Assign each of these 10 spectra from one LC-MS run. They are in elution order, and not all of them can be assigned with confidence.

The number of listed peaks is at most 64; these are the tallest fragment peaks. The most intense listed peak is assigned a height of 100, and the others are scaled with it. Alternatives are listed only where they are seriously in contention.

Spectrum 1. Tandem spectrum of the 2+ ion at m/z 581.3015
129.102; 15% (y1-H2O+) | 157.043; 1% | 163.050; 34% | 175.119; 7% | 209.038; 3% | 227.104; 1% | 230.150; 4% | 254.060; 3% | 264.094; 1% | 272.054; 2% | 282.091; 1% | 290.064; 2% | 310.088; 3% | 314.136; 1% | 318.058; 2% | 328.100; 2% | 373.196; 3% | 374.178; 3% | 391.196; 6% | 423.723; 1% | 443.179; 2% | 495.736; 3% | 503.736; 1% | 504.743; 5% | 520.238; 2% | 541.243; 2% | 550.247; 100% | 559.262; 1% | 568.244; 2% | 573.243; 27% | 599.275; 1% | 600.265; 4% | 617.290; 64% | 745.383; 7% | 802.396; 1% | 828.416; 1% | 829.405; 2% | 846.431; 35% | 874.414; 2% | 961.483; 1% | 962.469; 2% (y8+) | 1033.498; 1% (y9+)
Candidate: KAEMLQNEAK (confidence 0.60); alternatively something else (confidence 0.40)

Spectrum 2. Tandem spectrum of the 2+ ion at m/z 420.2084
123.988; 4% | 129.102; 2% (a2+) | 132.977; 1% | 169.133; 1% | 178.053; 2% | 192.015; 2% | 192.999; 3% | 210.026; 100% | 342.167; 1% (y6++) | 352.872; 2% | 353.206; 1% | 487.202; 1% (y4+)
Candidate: GVPVSPM[+15.9949]H (confidence 0.90)

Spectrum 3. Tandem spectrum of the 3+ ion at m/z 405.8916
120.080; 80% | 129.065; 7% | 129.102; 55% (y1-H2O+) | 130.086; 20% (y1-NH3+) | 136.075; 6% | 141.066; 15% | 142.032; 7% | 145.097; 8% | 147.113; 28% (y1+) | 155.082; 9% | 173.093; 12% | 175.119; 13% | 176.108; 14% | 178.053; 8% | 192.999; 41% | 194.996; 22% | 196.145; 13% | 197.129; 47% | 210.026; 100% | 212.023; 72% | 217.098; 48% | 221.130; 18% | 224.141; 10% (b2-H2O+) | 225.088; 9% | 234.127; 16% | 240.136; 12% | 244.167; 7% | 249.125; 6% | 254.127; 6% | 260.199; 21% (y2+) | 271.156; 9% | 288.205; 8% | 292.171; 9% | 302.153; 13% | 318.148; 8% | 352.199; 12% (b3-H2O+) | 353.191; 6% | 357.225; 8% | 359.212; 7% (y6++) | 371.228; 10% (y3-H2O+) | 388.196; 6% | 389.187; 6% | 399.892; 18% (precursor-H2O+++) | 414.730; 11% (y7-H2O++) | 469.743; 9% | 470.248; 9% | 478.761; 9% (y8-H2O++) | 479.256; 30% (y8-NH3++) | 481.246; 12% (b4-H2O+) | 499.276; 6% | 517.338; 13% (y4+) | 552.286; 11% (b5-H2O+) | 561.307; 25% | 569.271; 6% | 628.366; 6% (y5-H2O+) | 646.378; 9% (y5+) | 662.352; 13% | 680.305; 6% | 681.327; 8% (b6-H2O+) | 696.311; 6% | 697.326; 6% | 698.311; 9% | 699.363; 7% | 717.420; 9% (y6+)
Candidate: QLQEAEKELK (confidence 0.99)

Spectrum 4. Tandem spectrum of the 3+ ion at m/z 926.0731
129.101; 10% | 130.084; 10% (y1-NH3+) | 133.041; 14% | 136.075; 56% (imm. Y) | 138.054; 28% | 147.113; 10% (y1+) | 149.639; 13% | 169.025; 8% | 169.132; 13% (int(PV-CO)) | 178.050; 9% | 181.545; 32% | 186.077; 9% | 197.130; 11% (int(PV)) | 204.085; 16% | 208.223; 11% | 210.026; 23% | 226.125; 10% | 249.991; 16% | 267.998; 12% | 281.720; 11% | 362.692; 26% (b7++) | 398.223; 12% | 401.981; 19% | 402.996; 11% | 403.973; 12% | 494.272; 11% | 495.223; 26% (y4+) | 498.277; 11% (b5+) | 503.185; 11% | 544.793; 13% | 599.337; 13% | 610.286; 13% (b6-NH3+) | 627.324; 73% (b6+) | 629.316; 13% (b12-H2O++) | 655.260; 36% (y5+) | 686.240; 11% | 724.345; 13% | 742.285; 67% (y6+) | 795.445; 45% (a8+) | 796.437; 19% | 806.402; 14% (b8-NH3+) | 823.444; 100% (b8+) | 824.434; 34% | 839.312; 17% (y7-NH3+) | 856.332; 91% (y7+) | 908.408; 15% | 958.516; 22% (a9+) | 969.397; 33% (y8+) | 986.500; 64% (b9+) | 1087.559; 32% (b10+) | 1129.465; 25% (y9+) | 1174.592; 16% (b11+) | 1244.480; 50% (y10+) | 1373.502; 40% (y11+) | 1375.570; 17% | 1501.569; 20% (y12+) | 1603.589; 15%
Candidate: GIRGNEPVYTSTQEDC[+57.0215]INSC[+57.0215]C[+57.0215]STK (confidence 0.99)

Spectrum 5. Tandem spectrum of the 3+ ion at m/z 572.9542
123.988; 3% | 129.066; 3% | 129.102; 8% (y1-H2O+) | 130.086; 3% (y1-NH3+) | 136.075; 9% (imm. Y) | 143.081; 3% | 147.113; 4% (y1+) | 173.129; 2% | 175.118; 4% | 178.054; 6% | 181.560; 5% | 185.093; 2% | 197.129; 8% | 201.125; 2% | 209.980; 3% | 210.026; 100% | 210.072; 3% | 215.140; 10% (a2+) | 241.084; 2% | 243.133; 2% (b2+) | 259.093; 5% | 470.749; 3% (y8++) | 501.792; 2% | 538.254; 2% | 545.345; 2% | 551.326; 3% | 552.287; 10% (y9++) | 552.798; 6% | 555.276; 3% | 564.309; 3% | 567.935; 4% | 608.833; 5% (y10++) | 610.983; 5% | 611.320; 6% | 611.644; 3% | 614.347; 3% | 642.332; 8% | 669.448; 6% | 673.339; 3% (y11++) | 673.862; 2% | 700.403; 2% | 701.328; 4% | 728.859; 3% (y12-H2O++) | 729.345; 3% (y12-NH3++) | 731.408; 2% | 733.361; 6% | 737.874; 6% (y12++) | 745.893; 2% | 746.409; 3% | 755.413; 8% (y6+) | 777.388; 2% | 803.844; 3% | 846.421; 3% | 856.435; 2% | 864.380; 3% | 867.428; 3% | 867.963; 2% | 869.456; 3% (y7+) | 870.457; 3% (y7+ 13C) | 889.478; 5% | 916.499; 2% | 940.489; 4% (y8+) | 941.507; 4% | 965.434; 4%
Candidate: EIEELYANPREPEK (confidence 0.99)

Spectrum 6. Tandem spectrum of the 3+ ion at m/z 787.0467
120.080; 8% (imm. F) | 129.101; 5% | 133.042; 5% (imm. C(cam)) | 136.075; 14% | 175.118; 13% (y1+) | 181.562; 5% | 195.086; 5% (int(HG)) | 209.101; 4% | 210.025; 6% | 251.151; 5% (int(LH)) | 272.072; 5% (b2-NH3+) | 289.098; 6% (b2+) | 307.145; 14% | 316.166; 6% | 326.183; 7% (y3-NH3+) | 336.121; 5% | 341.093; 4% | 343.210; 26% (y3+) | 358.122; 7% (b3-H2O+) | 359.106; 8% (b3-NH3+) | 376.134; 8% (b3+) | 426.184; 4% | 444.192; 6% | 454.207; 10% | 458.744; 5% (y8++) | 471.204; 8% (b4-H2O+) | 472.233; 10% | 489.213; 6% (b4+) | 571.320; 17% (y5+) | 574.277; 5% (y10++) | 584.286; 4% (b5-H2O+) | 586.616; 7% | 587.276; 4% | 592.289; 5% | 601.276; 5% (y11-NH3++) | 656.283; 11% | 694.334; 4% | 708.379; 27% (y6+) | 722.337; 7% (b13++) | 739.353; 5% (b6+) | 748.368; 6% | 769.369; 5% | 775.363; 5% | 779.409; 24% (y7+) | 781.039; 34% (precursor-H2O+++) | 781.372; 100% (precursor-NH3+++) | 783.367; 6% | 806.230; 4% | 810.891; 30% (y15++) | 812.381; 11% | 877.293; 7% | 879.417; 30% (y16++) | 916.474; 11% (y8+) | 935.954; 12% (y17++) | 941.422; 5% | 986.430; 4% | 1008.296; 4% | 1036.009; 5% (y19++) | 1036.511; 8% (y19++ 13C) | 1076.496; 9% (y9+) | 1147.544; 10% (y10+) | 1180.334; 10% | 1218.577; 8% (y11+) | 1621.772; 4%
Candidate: QC[+57.0215]SILHGPTFAAC[+57.0215]HAHVEPAR (confidence 0.99)

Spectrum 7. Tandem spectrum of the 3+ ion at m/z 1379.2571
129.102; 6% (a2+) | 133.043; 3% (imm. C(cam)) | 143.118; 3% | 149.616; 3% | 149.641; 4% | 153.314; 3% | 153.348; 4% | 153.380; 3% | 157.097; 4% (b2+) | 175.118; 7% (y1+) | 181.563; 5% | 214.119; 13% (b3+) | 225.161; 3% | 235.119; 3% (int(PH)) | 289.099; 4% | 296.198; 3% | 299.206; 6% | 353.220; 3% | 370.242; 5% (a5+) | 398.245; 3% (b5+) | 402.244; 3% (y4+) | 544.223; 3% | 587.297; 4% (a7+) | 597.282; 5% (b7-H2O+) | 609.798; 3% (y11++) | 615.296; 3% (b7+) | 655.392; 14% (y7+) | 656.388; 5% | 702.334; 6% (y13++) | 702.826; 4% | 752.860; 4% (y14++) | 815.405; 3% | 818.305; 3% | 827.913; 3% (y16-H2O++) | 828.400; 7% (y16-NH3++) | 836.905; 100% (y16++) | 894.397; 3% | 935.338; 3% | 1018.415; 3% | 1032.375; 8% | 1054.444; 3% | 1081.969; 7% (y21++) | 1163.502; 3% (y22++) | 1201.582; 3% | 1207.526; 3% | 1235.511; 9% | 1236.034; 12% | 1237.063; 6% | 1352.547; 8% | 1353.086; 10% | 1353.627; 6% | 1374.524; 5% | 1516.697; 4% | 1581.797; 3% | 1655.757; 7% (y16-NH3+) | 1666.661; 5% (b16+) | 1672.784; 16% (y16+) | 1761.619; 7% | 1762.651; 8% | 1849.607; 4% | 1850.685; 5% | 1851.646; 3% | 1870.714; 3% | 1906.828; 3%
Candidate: GVGLAGC[+57.0215]PSAC[+57.0215]QC[+57.0215]NPHGSYGGTC[+57.0215]DPATGQC[+57.0215]SC[+57.0215]RPGVGGLR (confidence 0.90)

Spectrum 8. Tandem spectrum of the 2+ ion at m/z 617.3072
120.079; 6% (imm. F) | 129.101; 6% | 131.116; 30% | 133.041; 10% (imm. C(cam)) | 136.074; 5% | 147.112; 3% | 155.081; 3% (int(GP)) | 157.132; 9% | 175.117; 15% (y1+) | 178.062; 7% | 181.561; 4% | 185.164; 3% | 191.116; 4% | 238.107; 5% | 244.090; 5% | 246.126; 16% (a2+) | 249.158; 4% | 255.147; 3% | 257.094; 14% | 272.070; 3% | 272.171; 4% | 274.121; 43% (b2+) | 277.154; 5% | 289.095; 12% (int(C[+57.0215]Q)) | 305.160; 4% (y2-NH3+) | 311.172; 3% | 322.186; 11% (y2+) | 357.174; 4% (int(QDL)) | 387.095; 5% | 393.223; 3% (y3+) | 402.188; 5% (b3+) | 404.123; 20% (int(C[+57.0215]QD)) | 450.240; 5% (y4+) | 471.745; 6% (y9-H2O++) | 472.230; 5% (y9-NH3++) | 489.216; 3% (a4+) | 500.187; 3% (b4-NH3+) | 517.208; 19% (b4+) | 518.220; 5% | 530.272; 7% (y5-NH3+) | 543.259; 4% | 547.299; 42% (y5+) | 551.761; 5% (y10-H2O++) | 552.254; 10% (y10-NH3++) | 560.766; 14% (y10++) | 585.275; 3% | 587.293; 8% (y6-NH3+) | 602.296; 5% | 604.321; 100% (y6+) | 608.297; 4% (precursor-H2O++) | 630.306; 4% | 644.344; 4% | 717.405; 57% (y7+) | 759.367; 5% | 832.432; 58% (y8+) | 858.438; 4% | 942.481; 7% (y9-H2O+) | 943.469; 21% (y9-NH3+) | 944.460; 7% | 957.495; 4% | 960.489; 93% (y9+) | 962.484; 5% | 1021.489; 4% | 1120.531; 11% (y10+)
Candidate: LC[+57.0215]QDLGPGAFR (confidence 0.99)

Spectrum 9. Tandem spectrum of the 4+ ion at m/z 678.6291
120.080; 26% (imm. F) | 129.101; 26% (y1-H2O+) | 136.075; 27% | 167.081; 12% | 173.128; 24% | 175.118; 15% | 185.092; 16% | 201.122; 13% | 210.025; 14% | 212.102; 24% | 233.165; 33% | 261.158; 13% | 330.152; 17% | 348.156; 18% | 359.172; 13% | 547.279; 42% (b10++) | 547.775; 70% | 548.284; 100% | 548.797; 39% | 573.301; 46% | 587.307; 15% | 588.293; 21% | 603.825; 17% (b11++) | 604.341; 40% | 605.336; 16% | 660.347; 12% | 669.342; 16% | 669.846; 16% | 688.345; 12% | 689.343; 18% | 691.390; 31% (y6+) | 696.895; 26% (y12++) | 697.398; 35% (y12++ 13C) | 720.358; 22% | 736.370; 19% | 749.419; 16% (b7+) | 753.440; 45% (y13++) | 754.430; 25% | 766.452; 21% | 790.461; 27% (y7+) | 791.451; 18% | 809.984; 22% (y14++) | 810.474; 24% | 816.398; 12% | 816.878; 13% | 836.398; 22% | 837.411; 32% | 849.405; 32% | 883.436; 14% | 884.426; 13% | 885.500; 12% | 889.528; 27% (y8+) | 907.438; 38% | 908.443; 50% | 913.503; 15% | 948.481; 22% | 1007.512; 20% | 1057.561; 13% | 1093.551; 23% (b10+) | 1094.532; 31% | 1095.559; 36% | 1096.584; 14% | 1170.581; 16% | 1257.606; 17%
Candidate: KPVHGVMTNEIIFNNKVVSPGFRK (confidence 0.90)

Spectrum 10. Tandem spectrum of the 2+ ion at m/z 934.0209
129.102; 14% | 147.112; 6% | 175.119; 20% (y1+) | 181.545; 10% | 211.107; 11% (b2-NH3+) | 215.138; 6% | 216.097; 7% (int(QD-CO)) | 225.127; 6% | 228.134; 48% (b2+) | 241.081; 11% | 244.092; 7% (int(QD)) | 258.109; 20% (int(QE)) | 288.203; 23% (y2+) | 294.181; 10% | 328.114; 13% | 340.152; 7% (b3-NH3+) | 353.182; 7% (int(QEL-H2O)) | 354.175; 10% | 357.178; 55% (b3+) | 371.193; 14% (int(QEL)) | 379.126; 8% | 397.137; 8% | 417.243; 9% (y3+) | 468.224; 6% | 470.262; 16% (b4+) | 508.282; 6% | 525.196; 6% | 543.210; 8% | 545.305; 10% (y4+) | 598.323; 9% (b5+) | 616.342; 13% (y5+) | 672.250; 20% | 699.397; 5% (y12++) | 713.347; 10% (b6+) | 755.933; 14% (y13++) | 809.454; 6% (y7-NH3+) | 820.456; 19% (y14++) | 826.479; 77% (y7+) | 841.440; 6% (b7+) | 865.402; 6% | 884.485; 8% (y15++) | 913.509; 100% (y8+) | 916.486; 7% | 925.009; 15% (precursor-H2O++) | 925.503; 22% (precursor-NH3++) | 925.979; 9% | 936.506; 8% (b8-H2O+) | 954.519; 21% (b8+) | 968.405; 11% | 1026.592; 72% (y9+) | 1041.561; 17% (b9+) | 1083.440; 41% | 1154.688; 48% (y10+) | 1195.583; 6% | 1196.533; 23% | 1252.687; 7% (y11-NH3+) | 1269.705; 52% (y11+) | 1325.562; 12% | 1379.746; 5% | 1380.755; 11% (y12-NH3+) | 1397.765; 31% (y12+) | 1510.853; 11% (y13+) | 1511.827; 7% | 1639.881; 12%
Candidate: VQELQDKLSPLAQELR (confidence 0.99)

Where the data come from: This sample is of Homo sapiens origin. Protease used: trypsin. Instrument: Orbitrap Eclipse (fragmentation by HCD).